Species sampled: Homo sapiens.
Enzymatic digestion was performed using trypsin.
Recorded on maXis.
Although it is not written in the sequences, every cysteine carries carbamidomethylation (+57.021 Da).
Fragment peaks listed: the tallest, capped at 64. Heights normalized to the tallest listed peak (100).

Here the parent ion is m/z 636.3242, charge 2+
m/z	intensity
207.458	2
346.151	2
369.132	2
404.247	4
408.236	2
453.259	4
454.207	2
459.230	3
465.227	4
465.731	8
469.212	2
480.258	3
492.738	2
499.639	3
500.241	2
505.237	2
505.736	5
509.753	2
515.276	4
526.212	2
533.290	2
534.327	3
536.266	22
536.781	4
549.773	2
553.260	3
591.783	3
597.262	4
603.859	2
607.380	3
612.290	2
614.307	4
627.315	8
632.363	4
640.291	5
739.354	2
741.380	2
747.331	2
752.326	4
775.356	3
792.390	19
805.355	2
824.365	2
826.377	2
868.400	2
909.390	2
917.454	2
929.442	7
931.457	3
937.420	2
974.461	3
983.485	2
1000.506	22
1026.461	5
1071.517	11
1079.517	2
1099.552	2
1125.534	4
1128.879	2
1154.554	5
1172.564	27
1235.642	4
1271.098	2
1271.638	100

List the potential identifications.
1) VTAAHCVETGVK (99%)

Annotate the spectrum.
404.247 [y4]; 533.290 [y5]; 632.363 [y6]; 792.390 [y7]; 929.442 [y8]; 465.227 [y8(2+)]; 1000.506 [y9]; 1071.517 [y10]; 536.266 [y10(2+)]; 1172.564 [y11]; 480.258 [b5]; 640.291 [b6]; 739.354 [b7]; 868.400 [b8]; 1026.461 [b10]; 1125.534 [b11]; 515.276 [y5-H2O]; 775.356 [y7-NH3]; 1154.554 [y11-H2O]; 612.290 [a6]; 627.315 [p-H2O(2+)]; 1271.638 [p]; 369.132 [int. AHC]

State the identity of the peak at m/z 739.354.
At m/z 739.354 the ion is b7, which denotes the first 7 residues (VTAAHCV), charge 1+.

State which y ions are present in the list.
y4, y5, y6, y7, y8, y9, y10 and y11.